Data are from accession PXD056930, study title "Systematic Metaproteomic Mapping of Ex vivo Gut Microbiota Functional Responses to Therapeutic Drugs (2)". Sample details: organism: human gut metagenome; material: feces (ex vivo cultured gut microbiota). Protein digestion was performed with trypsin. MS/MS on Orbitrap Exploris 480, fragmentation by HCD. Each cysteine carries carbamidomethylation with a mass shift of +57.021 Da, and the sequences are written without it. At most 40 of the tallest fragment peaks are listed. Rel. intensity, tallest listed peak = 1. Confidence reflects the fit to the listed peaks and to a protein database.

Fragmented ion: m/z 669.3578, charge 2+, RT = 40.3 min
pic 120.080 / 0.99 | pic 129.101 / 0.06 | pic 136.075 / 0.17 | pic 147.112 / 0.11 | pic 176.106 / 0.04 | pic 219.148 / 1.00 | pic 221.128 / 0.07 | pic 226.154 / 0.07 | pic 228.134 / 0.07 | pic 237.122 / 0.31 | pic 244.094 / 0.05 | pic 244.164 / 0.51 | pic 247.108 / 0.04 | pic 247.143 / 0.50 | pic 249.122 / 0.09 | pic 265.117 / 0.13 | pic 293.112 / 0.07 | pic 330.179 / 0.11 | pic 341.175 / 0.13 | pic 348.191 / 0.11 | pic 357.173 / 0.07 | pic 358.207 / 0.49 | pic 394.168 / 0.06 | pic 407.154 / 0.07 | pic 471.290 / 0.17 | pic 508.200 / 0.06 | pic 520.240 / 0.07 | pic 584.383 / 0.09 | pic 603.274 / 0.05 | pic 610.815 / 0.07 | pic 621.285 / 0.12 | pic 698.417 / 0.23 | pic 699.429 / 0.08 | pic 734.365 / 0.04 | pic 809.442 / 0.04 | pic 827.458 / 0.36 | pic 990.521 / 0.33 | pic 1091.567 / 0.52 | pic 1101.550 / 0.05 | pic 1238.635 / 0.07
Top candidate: VFTYENLINPK
Conf.: high, 99%
Modified residues: none | Formula: C63H96N14O18 | Calculated monoisotopic mass: 1336.7027 Da | Precursor error: -1.2 ppm | Matched intensity: 91% | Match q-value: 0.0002 | Measured neutral mass: 1336.701 Da
Explained peaks: y1+ +K = 147.112; y2+ +P = 244.164; y3+ +N = 358.207; y4+ +I = 471.290; y6+ +NL = 698.417; y7+ +E = 827.458; y8+ +Y = 990.521; y9+ +T = 1091.567; y10+ +F = 1238.635; b2+ +VF = 247.143; b3+ +T = 348.191; y1-H2O+ = 129.101; y2-H2O+ = 226.154; y7-H2O+ = 809.442; y10-H2O++ = 610.815; b3-H2O+ = 330.179; a2+ = 219.148; FT-CO internal = 221.128; NL internal = 228.134; TY-CO internal = 237.122; TY-H2O internal = 247.108; FT internal = 249.122; TY internal = 265.117; YE internal = 293.112; ENL internal = 357.173; YEN internal = 407.154; TYEN internal = 508.200; YENL internal = 520.240; imm. F = 120.080; imm. Y = 136.075